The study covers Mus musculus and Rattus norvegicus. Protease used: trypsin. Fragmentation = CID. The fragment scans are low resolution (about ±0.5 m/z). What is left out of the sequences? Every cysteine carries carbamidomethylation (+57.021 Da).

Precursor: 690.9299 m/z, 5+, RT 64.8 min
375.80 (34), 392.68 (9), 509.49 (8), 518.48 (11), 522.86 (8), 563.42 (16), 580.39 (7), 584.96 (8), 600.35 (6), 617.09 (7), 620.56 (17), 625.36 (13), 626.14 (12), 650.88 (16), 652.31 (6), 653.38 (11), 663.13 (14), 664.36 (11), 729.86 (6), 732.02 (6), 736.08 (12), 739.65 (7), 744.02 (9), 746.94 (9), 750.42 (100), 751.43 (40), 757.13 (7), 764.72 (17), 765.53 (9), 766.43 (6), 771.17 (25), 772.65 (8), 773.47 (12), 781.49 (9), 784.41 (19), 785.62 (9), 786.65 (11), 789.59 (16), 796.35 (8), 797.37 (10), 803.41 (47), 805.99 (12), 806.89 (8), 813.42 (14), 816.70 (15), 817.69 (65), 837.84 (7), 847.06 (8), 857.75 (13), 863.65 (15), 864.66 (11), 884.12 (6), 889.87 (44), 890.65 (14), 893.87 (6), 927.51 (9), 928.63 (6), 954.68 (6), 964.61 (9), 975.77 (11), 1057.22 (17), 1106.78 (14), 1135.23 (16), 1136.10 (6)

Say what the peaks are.
375.80 [y6++], 392.68 [b7++], 518.48 [y9++], 522.86 [b9++], 580.39 [b10++], 620.56 [y11++], 650.88 [b17+++], 652.31 [b6-NH3], 653.38 [y5], 750.42 [y6], 751.43 [y6 isotope], 784.41 [b7], 789.59 [b14++], 803.41 [y21+++], 837.84 [b15-H2O++], 847.06 [b15++], 863.65 [y7 or b23+++], 889.87 [y23+++], 964.61 [y8], 975.77 [b17++], 1057.22 [b18++], 1106.78 [b19++], 1135.23 [b20++]

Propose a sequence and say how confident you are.
SPWGKLDPYDSSEDDKEYVGFATLPNQVHR
Posterior probability: 0.99

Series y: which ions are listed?
y5, y6, y8, y9, y11, y21 and y23.